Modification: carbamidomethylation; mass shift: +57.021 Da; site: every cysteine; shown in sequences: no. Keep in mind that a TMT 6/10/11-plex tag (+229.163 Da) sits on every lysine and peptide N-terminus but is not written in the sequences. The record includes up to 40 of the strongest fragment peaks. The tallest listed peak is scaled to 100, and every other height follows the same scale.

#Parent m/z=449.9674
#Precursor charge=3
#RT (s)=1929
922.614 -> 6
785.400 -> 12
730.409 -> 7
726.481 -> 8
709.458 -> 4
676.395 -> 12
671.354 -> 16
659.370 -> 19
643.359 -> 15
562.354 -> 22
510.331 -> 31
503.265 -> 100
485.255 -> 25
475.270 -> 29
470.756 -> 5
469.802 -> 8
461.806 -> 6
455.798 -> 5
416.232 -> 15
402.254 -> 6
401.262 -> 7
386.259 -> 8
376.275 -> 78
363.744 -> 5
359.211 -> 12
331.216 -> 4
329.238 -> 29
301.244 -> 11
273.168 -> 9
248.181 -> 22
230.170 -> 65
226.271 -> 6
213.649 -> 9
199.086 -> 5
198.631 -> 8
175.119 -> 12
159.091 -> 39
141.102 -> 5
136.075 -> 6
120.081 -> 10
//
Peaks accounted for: {"175.119": "y1 +R", "726.481": "y4 +PKP", "363.744": "y4++", "461.806": "y6++ +PV", "510.331": "y7++ +P", "329.238": "b1 +V", "709.458": "y4-NH3", "301.244": "a1", "230.170": "whole tag"}
Candidates, best first:
1. VPPVPKPR - 99%
Modified residues: only the fixed ones; Chemical formula: C58[13C]8H112N14[15N]2O13; Monoisotopic mass: 1346.8804 Da; From protein: Synaptojanin-2 (SYNJ2, O15056); Position in protein: 1283-1290; Species: Homo sapiens; Measured neutral mass: 1346.880 Da; Order not fixed by the main ion series: P3-V4, P5-P7

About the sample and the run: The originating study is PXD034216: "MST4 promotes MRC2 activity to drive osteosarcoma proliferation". Sample origin: Homo sapiens. Sample details: strain: SaOS-2; material: osteosarcoma cells; tmt mix: MST4 overexpression and empty vector control, three replicates each. Cleavage enzyme: trypsin. Instrument: Orbitrap Fusion; fragmentation: HCD.